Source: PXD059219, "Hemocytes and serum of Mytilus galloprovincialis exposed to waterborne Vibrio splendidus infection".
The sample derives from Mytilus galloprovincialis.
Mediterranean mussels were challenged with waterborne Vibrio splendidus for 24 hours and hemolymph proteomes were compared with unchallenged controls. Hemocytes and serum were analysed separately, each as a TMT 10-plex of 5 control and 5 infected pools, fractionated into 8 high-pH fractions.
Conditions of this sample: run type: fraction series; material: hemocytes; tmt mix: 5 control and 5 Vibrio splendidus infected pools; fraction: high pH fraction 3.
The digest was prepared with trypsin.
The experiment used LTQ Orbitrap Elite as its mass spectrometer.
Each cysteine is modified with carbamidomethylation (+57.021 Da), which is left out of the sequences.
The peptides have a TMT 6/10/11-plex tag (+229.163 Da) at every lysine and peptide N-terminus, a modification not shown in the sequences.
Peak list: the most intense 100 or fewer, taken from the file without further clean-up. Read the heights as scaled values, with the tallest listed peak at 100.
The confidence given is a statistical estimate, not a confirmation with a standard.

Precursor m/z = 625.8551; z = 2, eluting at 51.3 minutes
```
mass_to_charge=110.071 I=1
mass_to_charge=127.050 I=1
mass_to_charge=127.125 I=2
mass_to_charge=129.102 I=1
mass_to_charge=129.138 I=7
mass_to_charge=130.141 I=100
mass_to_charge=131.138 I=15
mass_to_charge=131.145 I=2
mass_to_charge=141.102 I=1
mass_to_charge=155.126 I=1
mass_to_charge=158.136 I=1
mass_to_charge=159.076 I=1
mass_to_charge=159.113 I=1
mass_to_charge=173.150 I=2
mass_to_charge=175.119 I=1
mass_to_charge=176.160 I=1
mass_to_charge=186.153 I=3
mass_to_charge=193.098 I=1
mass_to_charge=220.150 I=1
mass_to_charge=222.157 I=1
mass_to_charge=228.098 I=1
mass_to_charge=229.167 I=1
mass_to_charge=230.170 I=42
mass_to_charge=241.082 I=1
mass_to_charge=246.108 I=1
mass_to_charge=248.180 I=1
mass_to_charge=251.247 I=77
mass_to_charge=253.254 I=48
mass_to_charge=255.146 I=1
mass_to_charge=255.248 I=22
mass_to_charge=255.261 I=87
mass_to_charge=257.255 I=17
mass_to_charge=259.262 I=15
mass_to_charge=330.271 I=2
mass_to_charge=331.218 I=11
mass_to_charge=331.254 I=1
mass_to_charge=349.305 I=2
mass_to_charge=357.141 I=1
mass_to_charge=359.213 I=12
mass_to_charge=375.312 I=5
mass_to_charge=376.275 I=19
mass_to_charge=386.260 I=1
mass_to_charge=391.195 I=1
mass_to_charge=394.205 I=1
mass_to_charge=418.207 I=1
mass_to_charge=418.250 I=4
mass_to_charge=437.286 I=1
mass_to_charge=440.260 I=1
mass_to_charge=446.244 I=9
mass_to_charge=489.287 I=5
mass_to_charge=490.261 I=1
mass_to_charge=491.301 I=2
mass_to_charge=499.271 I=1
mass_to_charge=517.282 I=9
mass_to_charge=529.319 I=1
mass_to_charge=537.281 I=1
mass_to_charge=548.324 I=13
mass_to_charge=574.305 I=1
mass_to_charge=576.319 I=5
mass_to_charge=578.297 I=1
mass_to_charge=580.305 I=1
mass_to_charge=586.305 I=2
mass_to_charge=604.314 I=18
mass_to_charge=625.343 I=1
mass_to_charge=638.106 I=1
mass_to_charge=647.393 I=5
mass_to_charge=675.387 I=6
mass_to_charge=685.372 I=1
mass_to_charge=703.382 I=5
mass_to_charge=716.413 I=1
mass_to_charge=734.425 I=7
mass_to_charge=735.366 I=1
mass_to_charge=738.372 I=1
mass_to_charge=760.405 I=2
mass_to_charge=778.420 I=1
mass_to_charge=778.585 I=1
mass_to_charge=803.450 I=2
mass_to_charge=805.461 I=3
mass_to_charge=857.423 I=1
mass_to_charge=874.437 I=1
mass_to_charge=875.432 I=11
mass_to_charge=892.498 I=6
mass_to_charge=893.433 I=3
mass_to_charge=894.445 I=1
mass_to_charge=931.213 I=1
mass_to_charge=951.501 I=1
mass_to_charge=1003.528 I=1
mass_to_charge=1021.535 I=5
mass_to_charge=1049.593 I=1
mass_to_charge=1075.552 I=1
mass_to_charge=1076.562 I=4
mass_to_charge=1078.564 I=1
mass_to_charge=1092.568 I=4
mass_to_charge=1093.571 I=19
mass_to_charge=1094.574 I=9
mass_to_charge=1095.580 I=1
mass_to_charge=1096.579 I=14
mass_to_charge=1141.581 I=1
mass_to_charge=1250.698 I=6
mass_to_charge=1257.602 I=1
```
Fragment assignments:
- 376.275: y1
- 491.301: y2
- 548.324: y3
- 647.393: y4
- 734.425: y5
- 805.461: y6
- 892.498: y7
- 359.213: b1
- 446.244: b2
- 517.282: b3
- 604.314: b4
- 703.382: b5
- 760.405: b6
- 875.432: b7
- 716.413: y5-H2O
- 499.271: b3-H2O
- 586.305: b4-H2O
- 685.372: b5-H2O
- 857.423: b7-H2O
- 331.218: a1
- 418.250: a2
- 489.287: a3
- 576.319: a4
- 675.387: a5
- 1250.698: precursor
- 228.098: internal SAS-H2O
- 246.108: internal SAS
- 230.170: intact tag
- 127.125: reporter ion
- 129.138: reporter ion
- 130.141: reporter ion
- 131.138: reporter ion
- 131.145: reporter ion
First choice: ESASVGDK
Confidence in the match: very strong
PTMs: only the fixed ones
Calculated monoisotopic mass: 1249.6920 Da
Error: +2.9 ppm
Bonds covered: 7 of 7